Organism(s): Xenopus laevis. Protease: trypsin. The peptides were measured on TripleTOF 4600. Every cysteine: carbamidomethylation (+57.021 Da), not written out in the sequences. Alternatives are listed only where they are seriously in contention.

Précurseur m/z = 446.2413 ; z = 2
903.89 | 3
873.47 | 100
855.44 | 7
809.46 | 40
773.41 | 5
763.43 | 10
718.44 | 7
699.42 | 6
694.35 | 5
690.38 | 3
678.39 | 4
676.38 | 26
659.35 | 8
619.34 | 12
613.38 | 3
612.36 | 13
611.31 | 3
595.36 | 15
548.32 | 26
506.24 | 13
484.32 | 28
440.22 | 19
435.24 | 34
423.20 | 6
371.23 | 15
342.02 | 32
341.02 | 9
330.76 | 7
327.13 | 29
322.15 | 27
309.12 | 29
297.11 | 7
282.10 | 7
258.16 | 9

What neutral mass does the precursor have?
It is 890.468 Da, since (m/z − 1.00728) × 2 gives that value.

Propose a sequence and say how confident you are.
* QSQLLM(+15.99)R, probability 0.99

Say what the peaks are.
mz,ion
322.15,y2
435.24,y3
548.32,y4
676.38,y5
258.16,y2-CH4SO
484.32,y4-CH4SO
659.35,y5-NH3
327.13,b3-NH3
440.22,b4-NH3

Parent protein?
HIG1 hypoxia inducible domain family member 2A S homeolog (higd2a.S, Q66GV5), residues 58 to 64; it is shared, with other genes numbering 1.

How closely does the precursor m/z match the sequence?
The m/z calculates to 446.2395, so the error is +4.1 ppm.